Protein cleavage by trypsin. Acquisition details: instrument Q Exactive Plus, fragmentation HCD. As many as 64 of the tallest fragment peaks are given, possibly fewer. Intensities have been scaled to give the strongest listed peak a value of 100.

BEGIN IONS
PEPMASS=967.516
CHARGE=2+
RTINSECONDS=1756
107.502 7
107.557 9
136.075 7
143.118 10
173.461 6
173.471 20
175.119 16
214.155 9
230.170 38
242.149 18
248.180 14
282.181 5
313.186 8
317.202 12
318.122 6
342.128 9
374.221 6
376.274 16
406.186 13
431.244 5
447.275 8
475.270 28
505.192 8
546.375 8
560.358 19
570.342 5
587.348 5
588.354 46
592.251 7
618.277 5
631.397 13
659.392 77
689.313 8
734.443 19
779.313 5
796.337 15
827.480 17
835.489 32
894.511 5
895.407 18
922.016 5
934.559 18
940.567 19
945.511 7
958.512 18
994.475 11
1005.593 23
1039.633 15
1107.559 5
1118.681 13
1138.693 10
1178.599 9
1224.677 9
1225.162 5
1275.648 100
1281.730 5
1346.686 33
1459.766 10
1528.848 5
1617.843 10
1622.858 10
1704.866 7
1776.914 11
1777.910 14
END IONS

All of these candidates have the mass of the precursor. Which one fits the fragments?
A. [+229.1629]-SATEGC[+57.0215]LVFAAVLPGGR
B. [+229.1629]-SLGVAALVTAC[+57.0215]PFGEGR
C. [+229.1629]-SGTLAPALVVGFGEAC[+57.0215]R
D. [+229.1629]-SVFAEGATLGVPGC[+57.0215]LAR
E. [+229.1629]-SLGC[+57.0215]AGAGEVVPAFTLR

Which one? C, [+229.1629]-SGTLAPALVVGFGEAC[+57.0215]R.

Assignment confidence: confident, 99%
Labelled peaks: y1+ at 175.119; y3+ at 406.186; y5+ at 592.251; y7+ at 796.337; y8+ at 895.407; y9+ at 994.475; y10+ at 1107.559; y11+ at 1178.599; y12+ at 1275.648; y13+ at 1346.686; y14+ at 1459.766; y16+ at 1617.843; b1+ at 317.202; b2+ at 374.221; b3+ at 475.270; b4+ at 588.354; b5+ at 659.392; b7+ at 827.480; b8+ at 940.567; b9+ at 1039.633; b10+ at 1138.693; b14+ at 1528.848; y2-NH3+ at 318.122; y7-NH3+ at 779.313; b4-H2O+ at 570.342; a3+ at 447.275; a4+ at 560.358; a5+ at 631.397; precursor-H2O++ at 958.512; int LAP at 282.181; whole tag at 230.170